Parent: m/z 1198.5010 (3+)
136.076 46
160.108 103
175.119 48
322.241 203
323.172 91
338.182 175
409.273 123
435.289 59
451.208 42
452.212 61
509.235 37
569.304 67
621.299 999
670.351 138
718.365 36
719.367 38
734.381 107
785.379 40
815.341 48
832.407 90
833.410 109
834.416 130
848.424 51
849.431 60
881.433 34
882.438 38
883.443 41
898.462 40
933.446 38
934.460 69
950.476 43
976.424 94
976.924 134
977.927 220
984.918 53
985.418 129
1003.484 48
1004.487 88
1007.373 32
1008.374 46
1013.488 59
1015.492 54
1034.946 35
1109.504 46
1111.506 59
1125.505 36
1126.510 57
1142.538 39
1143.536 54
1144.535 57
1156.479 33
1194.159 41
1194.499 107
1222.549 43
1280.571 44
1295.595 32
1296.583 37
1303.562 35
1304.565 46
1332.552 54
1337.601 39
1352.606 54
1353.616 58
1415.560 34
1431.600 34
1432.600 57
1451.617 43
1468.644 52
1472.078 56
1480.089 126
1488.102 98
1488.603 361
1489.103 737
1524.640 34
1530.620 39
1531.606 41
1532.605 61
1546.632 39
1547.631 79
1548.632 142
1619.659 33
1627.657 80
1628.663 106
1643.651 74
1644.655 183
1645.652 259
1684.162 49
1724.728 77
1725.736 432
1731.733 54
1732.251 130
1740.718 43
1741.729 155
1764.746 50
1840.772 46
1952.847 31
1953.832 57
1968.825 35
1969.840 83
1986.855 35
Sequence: [TMTpro]-SC[Carbamidomethyl]TDIDEC[Carbamidomethyl]EDNPNIC[Carbamidomethyl]DGGQC[Carbamidomethyl]TNIPGEYR
Match confidence: firm
Molecular formula: C136[13C]7H222N40[15N]2O58S4
Matched intensity: 35%
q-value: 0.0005
Protein match: Fibrillin-1 (FBN1, P35555)
Protein positions: 1235-1262
Protein's organism: Homo sapiens
Fragment assignments: immonium Y at 136.076, y1 at 175.119, z2+H at 323.172, y2 at 338.182, c1 at 409.273, z3 at 451.208, z3+H at 452.212, z4+H at 509.235, c2 at 569.304, y5 at 621.299, c3 at 670.351, z6 at 718.365, z6+H at 719.367, y6 at 734.381, c4 at 785.379, z7 at 832.407, z7+H at 833.410, y7 at 848.424, b5 at 881.433, b5 iso1 at 882.438, b5 iso2 at 883.443, c5 at 898.462, z8 at 933.446, z8+H at 934.460, c6 at 1013.488, y9 at 1109.504, b7 at 1125.505, c7 at 1142.538, c7 iso1 at 1143.536, c7 iso2 at 1144.535, z10+H at 1222.549, c9 at 1431.600, c9 iso1 at 1432.600, z13+H at 1451.617, c10 at 1546.632, b11 at 1643.651, z15+H at 1724.728

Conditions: The sample is from Homo sapiens. Conditions of this sample: material: aortic valve leaflet; extract: guanidine HCl extract, glycopeptide enriched (HILIC-Z); multiplexed groups: control valve, noncalcified and calcified regions of diseased valve, pooled reference. Enzyme used for proteolysis: trypsin. MS instrument: Orbitrap Ascend | fragmentation: EThcD.